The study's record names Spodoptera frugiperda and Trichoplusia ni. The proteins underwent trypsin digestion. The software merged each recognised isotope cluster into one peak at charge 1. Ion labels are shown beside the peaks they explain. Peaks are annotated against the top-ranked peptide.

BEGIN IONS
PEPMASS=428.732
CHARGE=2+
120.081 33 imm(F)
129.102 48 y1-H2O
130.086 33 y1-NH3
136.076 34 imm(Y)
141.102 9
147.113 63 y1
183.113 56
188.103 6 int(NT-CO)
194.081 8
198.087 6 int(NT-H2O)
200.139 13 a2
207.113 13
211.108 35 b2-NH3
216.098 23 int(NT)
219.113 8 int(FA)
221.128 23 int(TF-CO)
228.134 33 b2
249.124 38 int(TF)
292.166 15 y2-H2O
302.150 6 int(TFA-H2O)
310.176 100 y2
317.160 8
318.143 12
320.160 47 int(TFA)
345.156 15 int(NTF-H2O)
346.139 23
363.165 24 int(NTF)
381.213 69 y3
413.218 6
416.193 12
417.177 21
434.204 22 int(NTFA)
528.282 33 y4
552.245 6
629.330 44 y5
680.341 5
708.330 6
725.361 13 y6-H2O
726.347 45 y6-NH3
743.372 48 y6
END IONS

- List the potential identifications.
  LNTFAYK - very strong

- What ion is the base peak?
  mz=310.176; ion=y2; description=the last 2 residues (YK), charge 1+

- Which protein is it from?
  Large ribosomal subunit protein eL20 (RpL18A, Q8WQI7, Spodoptera frugiperda), residues 164 to 170; it is shared, with other genes numbering 1.

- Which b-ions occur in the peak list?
  b2.

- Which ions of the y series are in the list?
  y1, y2, y3, y4, y5 and y6.